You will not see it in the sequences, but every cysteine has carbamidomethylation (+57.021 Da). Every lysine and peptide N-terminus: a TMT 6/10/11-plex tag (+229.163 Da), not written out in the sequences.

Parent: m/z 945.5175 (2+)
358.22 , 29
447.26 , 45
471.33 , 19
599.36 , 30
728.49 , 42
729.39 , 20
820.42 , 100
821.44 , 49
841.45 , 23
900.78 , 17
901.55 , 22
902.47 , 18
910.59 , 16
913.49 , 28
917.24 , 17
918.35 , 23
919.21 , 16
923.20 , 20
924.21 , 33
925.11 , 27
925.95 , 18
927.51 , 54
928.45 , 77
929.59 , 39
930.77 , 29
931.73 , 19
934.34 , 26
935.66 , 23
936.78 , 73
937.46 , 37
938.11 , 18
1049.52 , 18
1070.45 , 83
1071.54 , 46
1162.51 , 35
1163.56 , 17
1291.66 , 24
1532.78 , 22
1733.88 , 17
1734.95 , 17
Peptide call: QLQEINDQLFVASR
P(correct): 0.99
Elemental formula: C80[13C]4H137N22[15N]O26
Precursor error: -0.3 ppm
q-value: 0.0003
Precursor neutral mass: 1889.020 Da
Residues the ladder does not order: Q8-R14
Fragment ions: b1+ (358.22); b2+ (471.33); b3+ (599.36); b4+ (728.49); b4+ isotope (729.39); y7+ (820.42); y7+ isotope (821.44); b5+ (841.45); a6+ (927.51); y8+ (935.66); p-H2O++ (936.78); y9+ (1049.52); b7+ (1070.45); b7+ isotope (1071.54); y10+ (1162.51); y10+ isotope (1163.56); y11+ (1291.66); y13+ (1532.78)

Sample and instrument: The sample comes from Synechococcus elongatus PCC 7942 = FACHB-805. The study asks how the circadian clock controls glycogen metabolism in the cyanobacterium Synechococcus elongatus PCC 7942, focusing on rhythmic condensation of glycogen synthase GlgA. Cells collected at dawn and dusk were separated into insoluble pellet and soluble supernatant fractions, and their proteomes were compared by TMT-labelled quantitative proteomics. Experimental condition: strain: PCC 7942; time: dawn; extract: insoluble pellet fraction. The peptides result from digestion with trypsin. MS/MS on Orbitrap Fusion Lumos, fragmentation by CID. Fragment tolerance: 0.5 m/z.